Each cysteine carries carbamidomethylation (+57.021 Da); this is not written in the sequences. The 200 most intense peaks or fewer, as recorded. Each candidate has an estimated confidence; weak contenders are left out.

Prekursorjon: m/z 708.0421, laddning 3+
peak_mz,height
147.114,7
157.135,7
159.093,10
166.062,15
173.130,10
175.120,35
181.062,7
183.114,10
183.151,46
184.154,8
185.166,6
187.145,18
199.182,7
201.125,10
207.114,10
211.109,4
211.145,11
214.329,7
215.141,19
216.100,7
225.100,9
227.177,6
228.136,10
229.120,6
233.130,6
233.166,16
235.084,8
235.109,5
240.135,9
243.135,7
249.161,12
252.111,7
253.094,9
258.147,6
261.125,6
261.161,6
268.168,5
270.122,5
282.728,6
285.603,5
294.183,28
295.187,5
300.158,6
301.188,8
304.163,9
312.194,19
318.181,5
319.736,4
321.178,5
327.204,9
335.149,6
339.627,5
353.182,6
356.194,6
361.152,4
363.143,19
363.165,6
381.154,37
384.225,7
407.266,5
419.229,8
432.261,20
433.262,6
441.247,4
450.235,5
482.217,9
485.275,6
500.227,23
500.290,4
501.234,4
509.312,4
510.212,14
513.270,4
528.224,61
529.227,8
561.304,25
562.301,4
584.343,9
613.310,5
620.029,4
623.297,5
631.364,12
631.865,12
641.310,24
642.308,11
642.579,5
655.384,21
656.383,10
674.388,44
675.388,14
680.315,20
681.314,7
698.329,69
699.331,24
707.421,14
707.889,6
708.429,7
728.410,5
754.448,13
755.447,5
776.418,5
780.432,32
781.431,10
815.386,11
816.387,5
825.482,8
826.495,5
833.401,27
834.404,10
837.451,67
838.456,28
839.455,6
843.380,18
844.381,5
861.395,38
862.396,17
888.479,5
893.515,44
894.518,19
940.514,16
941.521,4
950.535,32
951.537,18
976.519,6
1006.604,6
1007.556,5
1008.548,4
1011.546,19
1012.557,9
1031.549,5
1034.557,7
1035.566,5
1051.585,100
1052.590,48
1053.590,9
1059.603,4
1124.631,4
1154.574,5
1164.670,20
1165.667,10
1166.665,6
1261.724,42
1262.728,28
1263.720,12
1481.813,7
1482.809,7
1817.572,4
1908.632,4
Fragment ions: 175.120 -> y1 +R, 304.163 -> y2 +E, 432.261 -> y3 +K, 561.304 -> y4 +E, 674.388 -> y5 +L, 837.451 -> y6 +Y, 419.229 -> y6^2, 950.535 -> y7 +L, 1051.585 -> y8 +T, 1164.670 -> y9 +I, 1261.724 -> y10 +P, 631.364 -> y10^2, 1481.813 -> y12 +GY, 166.062 -> b1 +(fo)-H, 253.094 -> b2 +S, 381.154 -> b3 +Q, 528.224 -> b4 +F, 641.310 -> b5 +I, 698.329 -> b6 +G, 861.395 -> b7 +Y, 1034.557 -> y8-NH3, 235.084 -> b2-H2O, 363.143 -> b3-H2O, 510.212 -> b4-H2O, 623.297 -> b5-H2O, 680.315 -> b6-H2O, 843.380 -> b7-H2O, 1154.574 -> b10-H2O, 225.100 -> a2, 500.227 -> a4, 613.310 -> a5, 833.401 -> a7, 183.151 -> int PI-CO, 187.145 -> int IT-CO, 211.145 -> int PI, 215.141 -> int IT, 216.100 -> int SQ, 233.130 -> int YP-CO, 233.166 -> int FI-CO, 240.135 -> int EK-H2O, 243.135 -> int LE, 258.147 -> int EK, 261.125 -> int YP, 261.161 -> int FI, 294.183 -> int PIT-H2O, 312.194 -> int PIT, 318.181 -> int FIG, 184.154 -> int PI-CO M+1, 295.187 -> int PIT-H2O M+1, 433.262 -> y3 M+1, 501.234 -> a4 M+1, 529.227 -> b4 M+1, 631.865 -> y10^2 M+1, 642.308 -> b5 M+1, 675.388 -> y5 M+1, 681.314 -> b6-H2O M+1, 699.331 -> b6 M+1, 834.404 -> a7 M+1, 838.456 -> y6 M+1, 839.455 -> y6 M+2, 844.381 -> b7-H2O M+1, 862.396 -> b7 M+1, 951.537 -> y7 M+1, 1035.566 -> y8-NH3 M+1, 1052.590 -> y8 M+1, 1053.590 -> y8 M+2, 1165.667 -> y9 M+1, 1166.665 -> y9 M+2, 1262.728 -> y10 M+1, 1482.809 -> y12 M+1
Putative IDs:
* (fo)-HSQFIGYPITLYLEKER | 65%
* (fo)-HSQFLGYPITLYLEKER | 20%
Leucine and isoleucine cannot be told apart here.
Measured neutral mass: 2121.104 Da

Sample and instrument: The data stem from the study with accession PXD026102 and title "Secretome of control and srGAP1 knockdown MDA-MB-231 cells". The sample analysed here came from Homo sapiens. Proteolysis: trypsin. The data come from Q Exactive HF.